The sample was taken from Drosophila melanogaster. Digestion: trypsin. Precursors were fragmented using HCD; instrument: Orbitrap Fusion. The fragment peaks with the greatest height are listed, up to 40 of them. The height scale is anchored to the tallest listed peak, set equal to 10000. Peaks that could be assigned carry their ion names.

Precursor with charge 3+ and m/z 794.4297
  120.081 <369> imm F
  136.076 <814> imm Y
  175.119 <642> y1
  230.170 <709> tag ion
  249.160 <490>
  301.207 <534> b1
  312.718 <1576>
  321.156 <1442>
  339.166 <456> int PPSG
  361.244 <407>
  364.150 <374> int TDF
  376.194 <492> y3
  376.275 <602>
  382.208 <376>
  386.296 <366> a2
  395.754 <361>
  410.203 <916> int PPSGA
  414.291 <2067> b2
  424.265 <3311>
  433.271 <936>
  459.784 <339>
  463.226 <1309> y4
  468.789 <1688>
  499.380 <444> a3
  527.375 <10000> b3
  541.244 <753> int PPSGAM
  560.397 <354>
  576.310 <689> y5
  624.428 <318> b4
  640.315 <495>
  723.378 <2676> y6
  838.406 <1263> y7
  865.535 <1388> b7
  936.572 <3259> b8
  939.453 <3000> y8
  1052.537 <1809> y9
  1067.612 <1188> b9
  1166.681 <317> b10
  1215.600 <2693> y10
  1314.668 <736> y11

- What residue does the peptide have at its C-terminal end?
  That is arginine (R).

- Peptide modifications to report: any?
  Yes: a TMT 6/10/11-plex tag on the N-terminus.

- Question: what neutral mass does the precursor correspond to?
  Subtract 1.00728 from the m/z and multiply the result by 3: 2380.267 Da.

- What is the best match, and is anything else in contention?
  * [+229.1629]-AIIPPSGAMVYITDFISSNR (0.99)